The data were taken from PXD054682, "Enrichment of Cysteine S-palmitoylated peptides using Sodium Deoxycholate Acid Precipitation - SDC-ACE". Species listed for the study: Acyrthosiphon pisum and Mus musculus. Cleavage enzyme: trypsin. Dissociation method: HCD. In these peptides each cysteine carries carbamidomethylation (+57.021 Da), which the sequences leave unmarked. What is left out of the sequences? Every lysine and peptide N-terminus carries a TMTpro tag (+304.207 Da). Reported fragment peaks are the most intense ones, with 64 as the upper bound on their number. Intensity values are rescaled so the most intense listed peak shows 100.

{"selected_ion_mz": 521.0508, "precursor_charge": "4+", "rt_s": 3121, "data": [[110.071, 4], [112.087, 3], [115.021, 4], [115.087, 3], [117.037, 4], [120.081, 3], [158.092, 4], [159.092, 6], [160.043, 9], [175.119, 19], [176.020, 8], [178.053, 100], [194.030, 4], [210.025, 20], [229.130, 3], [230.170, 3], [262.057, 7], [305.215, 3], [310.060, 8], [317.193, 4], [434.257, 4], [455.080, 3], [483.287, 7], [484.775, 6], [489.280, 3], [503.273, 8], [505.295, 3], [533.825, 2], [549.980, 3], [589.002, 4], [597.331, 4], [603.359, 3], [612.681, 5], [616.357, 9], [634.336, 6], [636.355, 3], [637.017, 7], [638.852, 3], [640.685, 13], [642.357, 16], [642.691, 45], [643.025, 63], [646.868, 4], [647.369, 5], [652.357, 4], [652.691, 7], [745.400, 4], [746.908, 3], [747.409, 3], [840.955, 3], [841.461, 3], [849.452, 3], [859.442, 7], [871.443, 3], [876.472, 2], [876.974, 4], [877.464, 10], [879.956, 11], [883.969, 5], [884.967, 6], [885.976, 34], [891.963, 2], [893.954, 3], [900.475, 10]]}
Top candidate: EAEKRNELWAAR, 99%
Modified residues: only the fixed ones
Precursor error: +3.2 ppm
Explained intensity: 19%
From protein: Probable D-lactate dehydrogenase, mitochondrial (Ldhd, Q7TNG8)
Position in protein: 336-347
Taxon: Mus musculus
Fragment assignments: 175.12 y(1) | 317.19 y(3) | 503.27 y(4) | 616.36 y(5) | 745.40 y(6) | 859.44 y(7) | 483.29 y(9)+++ | 549.98 y(11)+++ | 434.26 b(1) | 505.30 b(2) | 634.34 b(3) | 533.83 b(4)++ | 489.28 b(7)+++ | 589.00 b(9)+++ | 612.68 b(10)+++ | 636.36 b(11)+++ | 158.09 y(1)-NH3 | 229.13 y(2)-NH3 | 603.36 b(5)-NH3++ | 112.09 imm(R-NH3) | 159.09 imm(W) | 305.22 tag ion